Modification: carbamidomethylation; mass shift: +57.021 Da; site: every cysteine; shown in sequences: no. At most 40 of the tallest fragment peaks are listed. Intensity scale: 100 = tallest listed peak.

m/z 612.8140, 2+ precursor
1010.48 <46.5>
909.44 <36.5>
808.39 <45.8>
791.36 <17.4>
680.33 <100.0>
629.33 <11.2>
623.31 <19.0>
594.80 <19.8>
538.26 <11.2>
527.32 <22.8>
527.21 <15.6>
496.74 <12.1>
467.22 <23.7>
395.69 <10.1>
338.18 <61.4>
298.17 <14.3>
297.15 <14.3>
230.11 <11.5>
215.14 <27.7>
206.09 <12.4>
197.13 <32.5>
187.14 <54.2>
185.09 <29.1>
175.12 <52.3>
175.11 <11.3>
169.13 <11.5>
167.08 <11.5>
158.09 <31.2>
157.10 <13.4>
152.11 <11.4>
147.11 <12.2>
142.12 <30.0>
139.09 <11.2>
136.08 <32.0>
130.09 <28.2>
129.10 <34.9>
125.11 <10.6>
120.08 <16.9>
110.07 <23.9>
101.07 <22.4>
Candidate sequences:
- LTTTQGGVEYR 99%
Mods: none | Explained intensity: 69% | Protein match: BMA-TOMM-40 (bma-tomm-40, A0A0K0J5D0) | Protein's organism: Brugia malayi | Neutral mass: 1223.613 Da | Residues the ladder does not order: L1-T2, G7-V8
Fragment ions:
mz,ion
175.12,y1
338.18,y2
467.22,y3
623.31,y5
680.33,y6
808.39,y7
909.44,y8
1010.48,y9
215.14,b2
158.09,y1-NH3
791.36,y7-NH3
395.69,y7-H2O++
496.74,y9-H2O++
197.13,b2-H2O
298.17,b3-H2O
187.14,a2
129.10,internal GV-CO
157.10,internal GV
230.11,internal TQ
101.07,imm Q
136.08,imm Y

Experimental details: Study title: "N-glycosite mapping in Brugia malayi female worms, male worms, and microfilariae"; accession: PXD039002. Species of origin: Brugia malayi. Conditions of this sample: material: microfilariae; time: microfilariae; treatment: PNGase F deglycosylation in 18O water; extract: total tryptic peptides (no enrichment). The proteins were cleaved with trypsin. Which instrument and fragmentation? Q Exactive and HCD.